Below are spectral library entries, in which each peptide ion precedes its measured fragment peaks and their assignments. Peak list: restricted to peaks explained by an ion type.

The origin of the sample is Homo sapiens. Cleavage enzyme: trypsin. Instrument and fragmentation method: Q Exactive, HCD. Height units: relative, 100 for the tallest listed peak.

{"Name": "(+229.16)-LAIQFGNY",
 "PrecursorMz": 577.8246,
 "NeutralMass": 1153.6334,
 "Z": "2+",
 "mz": [101.0710,120.0808,136.0757,172.0717,177.1023,182.0812,205.0973,230.1703,279.0977,296.1243,315.2596,319.1403,343.2548,386.2971,414.2922,499.3815,527.3762,627.4403,655.4352,774.5087,802.5040,859.5251],
 "intensity": [8,50,58,6,3,12,9,13,8,5,9,4,27,8,100,12,91,12,75,5,7,8],
 "assignment": ["imm. Q","imm. F","imm. Y","internal-GN","internal-FG-CO","y1","internal-FG","whole tag","y2-NH3","y2","a1","internal-FGN","b1","a2","b2","a3","b3","a4","b4","a5","b5","b6"]}
Probability: 0.99

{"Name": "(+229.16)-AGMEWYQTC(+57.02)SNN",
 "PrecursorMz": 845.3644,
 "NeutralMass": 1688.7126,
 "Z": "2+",
 "mz": [133.0428,133.0605,136.0755,159.0915,202.0821,230.0770,230.1701,247.1039,248.0697,262.0856,292.1293,301.2075,317.1089,358.2289,461.2755,489.2705,590.3185,618.3134,776.3983,804.3933,939.4620,967.4567,1067.5231,1095.5150],
 "intensity": [13,10,37,13,12,10,30,6,4,11,6,8,6,12,11,25,26,100,39,72,18,34,4,15],
 "assignment": ["imm. C(cam)","y1","imm. Y","imm. W","internal-SN","y2-NH3","whole tag","y2","internal-C(+57.02)S","internal-TC(+57.02)","internal-YQ","b1","y3-NH3","b2","a3","b3","a4","b4","a5","b5","a6","b6","a7","b7"]}
Probability: 0.99

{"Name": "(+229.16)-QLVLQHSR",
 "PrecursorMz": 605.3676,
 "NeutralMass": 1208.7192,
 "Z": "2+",
 "mz": [110.0713,158.0925,175.1191,225.0986,230.1705,262.1513,330.2344,358.2295,382.1838,399.2104,443.3192,471.3142,474.7957,518.3124,527.2691,542.3879,570.3828,596.3626,596.8552,623.3271,640.3534,683.4673,739.4220,783.5305,811.5258,852.5062,948.5843],
 "intensity": [64,11,73,11,75,22,38,83,40,21,14,71,19,12,17,12,100,34,70,14,30,81,42,14,97,67,12],
 "assignment": ["imm. H","y1-NH3","y1","internal-HS","whole tag","y2","a1","b1","y3-NH3","y3","a2","b2","b6^2","b7^2","y4","a3","b3","p-H2O^2","p-NH3^2","y5-NH3","y5","b4","y6","a5","b5","y7","b6"]}
Probability: 0.99

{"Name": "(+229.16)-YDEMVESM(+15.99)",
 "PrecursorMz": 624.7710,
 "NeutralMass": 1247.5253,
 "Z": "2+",
 "mz": [102.0550,166.0534,189.0871,230.1705,253.0850,508.2614,609.3102,637.3045,740.3494,768.3449,839.4177,867.4130],
 "intensity": [58,55,28,30,46,44,18,100,26,90,17,25],
 "assignment": ["imm. E","y1","y2-CH4SO","whole tag","y2","b2","a3","b3","a4","b4","a5","b5"]}
Probability: 0.99

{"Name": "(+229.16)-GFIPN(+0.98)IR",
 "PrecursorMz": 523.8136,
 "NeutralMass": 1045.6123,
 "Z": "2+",
 "mz": [112.0871,120.0809,158.0926,175.1192,213.0873,230.1705,259.1973,270.1931,271.1768,287.1923,288.2034,326.1716,385.2204,386.2039,403.2301,406.2659,434.2608,483.2568,500.2834,519.3502,547.3453,759.4253],
 "intensity": [1,2,4,26,3,8,1,1,7,6,100,1,1,2,1,10,29,4,2,12,25,34],
 "assignment": ["imm. R-NH3","imm. F","y1-NH3","y1","internal-PN(+0.98)","whole tag","a1","y2-H2O","y2-NH3","b1","y2","internal-IPN(+0.98)","y3-H2O","y3-NH3","y3","a2","b2","y4-NH3","y4","a3","b3","b5"]}
Probability: 0.99

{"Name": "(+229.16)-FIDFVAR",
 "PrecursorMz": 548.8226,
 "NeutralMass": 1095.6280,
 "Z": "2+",
 "mz": [120.0807,158.0924,175.1189,229.1297,230.1702,246.1561,263.1029,345.2256,349.2435,376.1873,377.2392,475.2673,490.3240,492.2935,605.3514,607.3196,720.4055,724.4258,752.4202,823.4932,851.4887,922.5311],
 "intensity": [33,12,59,17,45,9,6,7,11,6,20,5,11,83,100,12,15,4,59,8,20,5],
 "assignment": ["imm. F","y1-NH3","y1","y2-NH3","whole tag","y2","internal-DF","y3","a1","internal-IDF","b1","y4-NH3","b2","y4","b3","y5","y6","a4","b4","a5","b5","b6"]}
Probability: 0.99